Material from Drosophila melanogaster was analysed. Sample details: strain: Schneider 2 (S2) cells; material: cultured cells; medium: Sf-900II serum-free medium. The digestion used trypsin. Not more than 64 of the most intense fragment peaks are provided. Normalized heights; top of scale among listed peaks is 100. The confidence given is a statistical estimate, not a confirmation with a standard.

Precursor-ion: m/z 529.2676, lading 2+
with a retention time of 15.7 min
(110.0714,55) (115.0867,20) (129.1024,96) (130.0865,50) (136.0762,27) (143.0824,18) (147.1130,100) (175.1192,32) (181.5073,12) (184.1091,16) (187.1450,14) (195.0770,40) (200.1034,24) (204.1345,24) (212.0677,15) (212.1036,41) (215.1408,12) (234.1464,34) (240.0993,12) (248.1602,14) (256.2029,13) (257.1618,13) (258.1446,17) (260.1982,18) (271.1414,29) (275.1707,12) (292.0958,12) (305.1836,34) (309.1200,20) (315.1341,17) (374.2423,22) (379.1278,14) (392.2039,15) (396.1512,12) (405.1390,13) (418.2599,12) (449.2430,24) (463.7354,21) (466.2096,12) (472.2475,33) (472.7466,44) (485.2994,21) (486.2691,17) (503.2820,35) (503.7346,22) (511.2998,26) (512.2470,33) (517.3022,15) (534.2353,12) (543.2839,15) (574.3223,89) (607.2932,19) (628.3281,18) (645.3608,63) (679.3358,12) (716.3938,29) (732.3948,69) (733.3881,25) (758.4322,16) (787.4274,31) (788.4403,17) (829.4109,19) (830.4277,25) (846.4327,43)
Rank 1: NPNSAAENIK
Est. probability: 0.99
Modifications: none
Molecular formula: C43H72N14O17
Intensity explained: 50%
Backbone bonds with an ion: 9 of 9
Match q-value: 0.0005
Precursor neutral mass: 1056.521 Da
Order not fixed by the main ion series: none
Peak labels:
ion	m/z
internal AA-CO	115.0867
y1-H2O	129.1024
y1-NH3	130.0865
internal AA	143.0824
y1	147.1130
a2	184.1091
b2-NH3	195.0770
b2	212.1036
y2	260.1982
b3-NH3	309.1200
internal AEN	315.1341
y3	374.2423
b4-NH3	396.1512
y9-NH3(2+)	463.7354
b5-H2O	466.2096
y9(2+)	472.2475
y4	503.2820
y5	574.3223
y6-NH3	628.3281
y6	645.3608
y7	732.3948
y8-NH3	829.4109
y8	846.4327